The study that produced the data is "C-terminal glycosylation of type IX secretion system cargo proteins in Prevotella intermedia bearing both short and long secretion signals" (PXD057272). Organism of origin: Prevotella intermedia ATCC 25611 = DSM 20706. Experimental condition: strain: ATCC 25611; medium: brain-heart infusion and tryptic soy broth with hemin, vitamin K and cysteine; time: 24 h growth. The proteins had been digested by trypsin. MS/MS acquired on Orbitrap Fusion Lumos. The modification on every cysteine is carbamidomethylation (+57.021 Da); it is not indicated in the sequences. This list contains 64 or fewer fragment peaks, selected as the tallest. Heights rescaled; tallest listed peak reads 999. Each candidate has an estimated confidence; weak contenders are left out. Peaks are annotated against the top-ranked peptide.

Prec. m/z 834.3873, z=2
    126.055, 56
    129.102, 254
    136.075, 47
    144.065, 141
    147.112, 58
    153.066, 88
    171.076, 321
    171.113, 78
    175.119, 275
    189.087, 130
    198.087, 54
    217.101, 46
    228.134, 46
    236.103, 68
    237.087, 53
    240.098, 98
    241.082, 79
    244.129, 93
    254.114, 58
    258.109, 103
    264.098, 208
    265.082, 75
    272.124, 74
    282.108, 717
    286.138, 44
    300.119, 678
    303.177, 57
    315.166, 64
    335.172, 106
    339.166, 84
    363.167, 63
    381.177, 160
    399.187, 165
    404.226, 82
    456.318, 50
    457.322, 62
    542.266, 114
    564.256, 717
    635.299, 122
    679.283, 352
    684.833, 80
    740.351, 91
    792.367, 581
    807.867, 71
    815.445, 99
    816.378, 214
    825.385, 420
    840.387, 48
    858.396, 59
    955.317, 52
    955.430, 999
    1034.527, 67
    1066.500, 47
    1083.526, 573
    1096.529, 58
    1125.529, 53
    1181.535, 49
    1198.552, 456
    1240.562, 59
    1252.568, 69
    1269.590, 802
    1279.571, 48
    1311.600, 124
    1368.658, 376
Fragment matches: {"y1 +R": 175.119, "y2 +Q": 303.177, "y3 +T": 404.226, "y4 +C": 564.256, "y5 +D": 679.283, "y6 +L": 792.367, "y7 +Y": 955.430, "y8 +K": 1083.526, "y8++": 542.266, "y9 +D": 1198.552, "y10 +A": 1269.590, "y10++": 635.299, "y11 +V": 1368.658, "y11++": 684.833, "b2 +(ac)-EQ": 300.119, "b3 +V": 399.187, "y8-NH3": 1066.500, "y9-NH3": 1181.535, "y10-NH3": 1252.568, "y12-NH3++": 740.351, "b2-H2O": 282.108, "b3-H2O": 381.177, "b7-H2O": 858.396, "a1": 144.065, "a2": 272.124, "precursor-H2O++": 825.385, "internal-VA": 171.113, "internal-QV": 228.134, "internal-DK": 244.129, "internal-VAD": 286.138, "internal-ADK": 315.166, "imm. Y": 136.075}
Proposed peptide: (ac)-EQVADKYLDCTQR
Assignment confidence: 0.75
Next best: none found
Observed mass: 1666.760 Da